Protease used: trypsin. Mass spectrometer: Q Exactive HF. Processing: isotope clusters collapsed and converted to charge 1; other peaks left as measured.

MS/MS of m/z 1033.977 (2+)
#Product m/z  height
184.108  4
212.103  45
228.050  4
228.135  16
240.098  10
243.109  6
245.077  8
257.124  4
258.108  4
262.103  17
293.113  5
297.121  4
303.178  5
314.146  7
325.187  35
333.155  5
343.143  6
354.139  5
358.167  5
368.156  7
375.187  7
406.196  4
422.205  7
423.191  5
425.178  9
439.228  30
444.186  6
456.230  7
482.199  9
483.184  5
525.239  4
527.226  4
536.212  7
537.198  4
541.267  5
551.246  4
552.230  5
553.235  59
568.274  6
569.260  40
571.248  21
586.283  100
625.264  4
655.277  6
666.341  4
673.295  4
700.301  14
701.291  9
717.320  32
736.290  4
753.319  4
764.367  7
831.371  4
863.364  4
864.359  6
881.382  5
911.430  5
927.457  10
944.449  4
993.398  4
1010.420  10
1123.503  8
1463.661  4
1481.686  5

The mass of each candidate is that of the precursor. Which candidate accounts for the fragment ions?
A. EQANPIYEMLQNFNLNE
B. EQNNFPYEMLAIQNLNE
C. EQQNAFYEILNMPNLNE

C, that is, EQQNAFYEILNMPNLNE.

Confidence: 0.99
Labelled peaks:
184.11  internal PN-CO
212.10  internal PN
228.14  internal LN
240.10  b2-H2O
243.11  internal QN
245.08  y2-NH3
257.12  internal QQ
258.11  b2
262.10  y2
293.11  internal YE
314.15  internal QNA
325.19  internal PNL
333.16  internal NAF
343.14  internal NMP
358.17  a3
368.16  b3-H2O
375.19  y3
406.20  internal YEI
439.23  internal PNLN
456.23  internal LNMP
482.20  b4-H2O
483.18  b4-NH3
553.24  b5-H2O
568.27  y5-H2O
569.26  y5-NH3
571.25  b5
586.28  y5
700.30  b6-H2O
701.29  b6-NH3
717.32  y6
831.37  y7
863.36  b7-H2O
864.36  b7-NH3
881.38  b7
944.45  y8
993.40  b8-NH3
1010.42  b8
1123.50  b9
1463.66  b12-H2O
1481.69  b12